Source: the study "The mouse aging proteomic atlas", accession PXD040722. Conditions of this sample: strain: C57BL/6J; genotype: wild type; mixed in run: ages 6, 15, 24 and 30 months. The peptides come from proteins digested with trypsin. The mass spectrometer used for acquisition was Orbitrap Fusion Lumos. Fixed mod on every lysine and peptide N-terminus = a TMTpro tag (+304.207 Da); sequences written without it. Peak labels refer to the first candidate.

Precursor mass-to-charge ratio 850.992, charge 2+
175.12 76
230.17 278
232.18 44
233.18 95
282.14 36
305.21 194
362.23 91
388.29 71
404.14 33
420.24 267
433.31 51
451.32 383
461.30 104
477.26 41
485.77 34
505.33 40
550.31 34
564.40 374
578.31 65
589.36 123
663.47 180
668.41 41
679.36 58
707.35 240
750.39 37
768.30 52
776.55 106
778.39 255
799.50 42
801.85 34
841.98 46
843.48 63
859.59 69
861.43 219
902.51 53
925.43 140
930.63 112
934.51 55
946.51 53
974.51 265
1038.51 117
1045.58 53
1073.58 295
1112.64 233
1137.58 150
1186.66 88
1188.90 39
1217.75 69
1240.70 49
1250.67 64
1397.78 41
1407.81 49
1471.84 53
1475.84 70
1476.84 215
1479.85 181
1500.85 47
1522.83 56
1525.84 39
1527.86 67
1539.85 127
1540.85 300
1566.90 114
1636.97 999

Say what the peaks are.
  451.32 y1 +K
  564.40 y2 +L
  663.47 y3 +V
  776.55 y4 +L
  420.24 b1 +D
  477.26 b2 +G
  578.31 b3 +T
  707.35 b4 +E
  778.39 b5 +A
  925.43 b6 +M[Oxidation]
  1038.51 b7 +L
  1137.58 b8 +V
  1250.67 b9 +L
  433.31 y1-H2O
  859.59 y5-CH4SO
  930.63 y6-CH4SO
  1217.75 y9-CH4SO
  861.43 b6-CH4SO
  974.51 b7-CH4SO
  1073.58 b8-CH4SO
  1186.66 b9-CH4SO
  550.31 a3
  679.36 a4
  750.39 a5
  841.98 prec-H2O 2+
  305.21 intact tag

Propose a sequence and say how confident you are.
DGTEAM[Oxidation]LVLK
Assignment confidence: 99%

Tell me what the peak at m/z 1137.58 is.
m/z 1137.58 corresponds to b8, i.e. the first 8 residues (DGTEAMLV), charge 1+.

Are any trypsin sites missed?
None were missed.

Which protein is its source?
GPI-anchor transamidase component PIGU (Pigu, Q8K358), residues 425 to 434.